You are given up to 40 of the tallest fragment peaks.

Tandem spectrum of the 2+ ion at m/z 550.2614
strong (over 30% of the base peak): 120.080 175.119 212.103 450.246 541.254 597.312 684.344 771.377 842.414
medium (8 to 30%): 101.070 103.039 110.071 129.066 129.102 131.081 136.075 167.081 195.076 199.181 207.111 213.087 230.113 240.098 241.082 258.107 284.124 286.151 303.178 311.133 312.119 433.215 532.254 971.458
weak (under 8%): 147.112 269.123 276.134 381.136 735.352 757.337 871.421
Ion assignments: 842.41 (y7), 771.38 (y6), 684.34 (y5), 597.31 (y4), 541.25 (parent-H2O++), 175.12 (y1), 450.25 (y3), 120.08 (Imm-F), 240.10 (b2-H2O), 241.08 (b2-NH3), 971.46 (y8), 230.11 (a2), 312.12 (b3-NH3), 303.18 (y2), 433.22 (y3-NH3), 258.11 (b2), 286.15 (y2-NH3), 101.07 (a1), 311.13 (b3-H2O), 276.13 (int FQ)
Best candidate: QEASSFFQR - near certain
PTMs: none
Chemical formula: C48H70N14O16
Calculated monoisotopic mass: 1098.5094 Da
Backbone bonds with an ion: 8 of 8
Species: Homo sapiens
Order not fixed by the main ion series: none

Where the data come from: The material is from Homo sapiens. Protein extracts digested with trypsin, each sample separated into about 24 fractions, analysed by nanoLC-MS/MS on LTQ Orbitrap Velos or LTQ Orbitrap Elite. Fragmentation mode: HCD.